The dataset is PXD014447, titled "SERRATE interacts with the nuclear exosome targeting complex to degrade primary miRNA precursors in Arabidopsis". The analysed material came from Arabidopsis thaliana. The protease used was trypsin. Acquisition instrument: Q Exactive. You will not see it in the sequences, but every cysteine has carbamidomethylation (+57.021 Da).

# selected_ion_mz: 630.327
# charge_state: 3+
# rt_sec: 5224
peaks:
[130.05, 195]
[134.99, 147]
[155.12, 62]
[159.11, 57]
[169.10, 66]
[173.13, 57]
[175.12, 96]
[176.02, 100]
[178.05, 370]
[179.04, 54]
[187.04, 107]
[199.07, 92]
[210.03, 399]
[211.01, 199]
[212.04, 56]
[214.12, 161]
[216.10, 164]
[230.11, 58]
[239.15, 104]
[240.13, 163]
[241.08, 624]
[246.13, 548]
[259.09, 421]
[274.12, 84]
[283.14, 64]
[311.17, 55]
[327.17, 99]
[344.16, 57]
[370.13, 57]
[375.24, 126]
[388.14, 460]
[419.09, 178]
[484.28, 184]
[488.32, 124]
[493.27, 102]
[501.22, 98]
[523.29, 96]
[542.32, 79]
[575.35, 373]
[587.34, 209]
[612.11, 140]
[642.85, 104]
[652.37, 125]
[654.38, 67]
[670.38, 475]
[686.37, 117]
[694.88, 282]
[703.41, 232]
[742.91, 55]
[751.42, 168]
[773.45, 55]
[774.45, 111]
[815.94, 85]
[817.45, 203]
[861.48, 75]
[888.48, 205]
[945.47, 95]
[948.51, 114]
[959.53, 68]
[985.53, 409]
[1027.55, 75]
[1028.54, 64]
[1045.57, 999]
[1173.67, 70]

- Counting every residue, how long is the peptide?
  Its length is 17 residues.

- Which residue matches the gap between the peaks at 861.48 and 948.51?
  Between the peaks lies a gap of 87.03, matching serine (S), for which the residue mass is 87.03.

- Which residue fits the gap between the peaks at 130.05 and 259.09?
  Measured gap 129.04 versus residue mass 129.04: a match to glutamate (E).

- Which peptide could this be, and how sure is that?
  [Acetyl]-SEELSQKPSSAQSLSLR - 99%

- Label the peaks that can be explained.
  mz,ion
130.05,b1
175.12,y1
216.10,internal SQ
241.08,b2-H2O
259.09,b2
370.13,b3-H2O
375.24,y3
388.14,b3
488.32,y4
501.22,b4
523.29,y10^2+
575.35,y5
587.34,y11^2+
642.85,y12-NH3^2+
686.37,y13-NH3^2+
694.88,y13^2+
703.41,y6
742.91,y14-NH3^2+
751.42,y14^2+
774.45,y7
815.94,y15^2+
861.48,y8
948.51,y9
1027.55,y10-H2O
1028.54,y10-NH3
1045.57,y10
1173.67,y11

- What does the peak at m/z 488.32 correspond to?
  The ion y4 accounts for m/z 488.32: the last 4 residues (LSLR), charge 1+.

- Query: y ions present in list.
  y1, y3, y4, y5, y6, y7, y8, y9, y10, y11, y13, y14 and y15.